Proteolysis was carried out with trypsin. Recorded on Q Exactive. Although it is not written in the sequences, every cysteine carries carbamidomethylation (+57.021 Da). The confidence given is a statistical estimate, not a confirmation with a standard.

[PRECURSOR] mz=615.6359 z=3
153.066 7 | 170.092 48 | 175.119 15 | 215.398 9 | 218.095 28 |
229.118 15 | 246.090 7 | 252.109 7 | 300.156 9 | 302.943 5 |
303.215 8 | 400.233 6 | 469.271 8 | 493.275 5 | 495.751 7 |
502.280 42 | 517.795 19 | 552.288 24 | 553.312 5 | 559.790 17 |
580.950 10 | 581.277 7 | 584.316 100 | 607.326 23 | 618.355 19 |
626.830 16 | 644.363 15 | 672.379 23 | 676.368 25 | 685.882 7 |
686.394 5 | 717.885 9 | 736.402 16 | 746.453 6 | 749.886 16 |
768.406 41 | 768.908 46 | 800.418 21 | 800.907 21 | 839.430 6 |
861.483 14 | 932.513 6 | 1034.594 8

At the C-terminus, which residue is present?
Arginine, R.

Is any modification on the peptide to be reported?
Yes, it has oxidation on M4 and oxidation on M6.

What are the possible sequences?
NMTM[Oxidation]VM[Oxidation]APHKGSKPQR (firm, 99%)

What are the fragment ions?
y1 (175.119), a2 (218.095), b2 (246.090), y3 (400.233), y8^2 (469.271), y9^2 (517.795), y10^2 (553.312), y11^2 (626.830), y6 (672.379), y12^2 (676.368), y13-CH4SO^2 (717.885), y13^2 (749.886), y14-CH4SO^2 (768.406), y14-CH4SO^2 isotope (768.908), y14^2 (800.418), y9 (1034.594)
Likely co-fragmented peptide: LDAADKTVDRK (2+, m/z 616.34): b2 (229.118), b3 (300.156), y2 (303.215), y5 (618.355), y6 (746.453), y7 (861.483), y8 (932.513)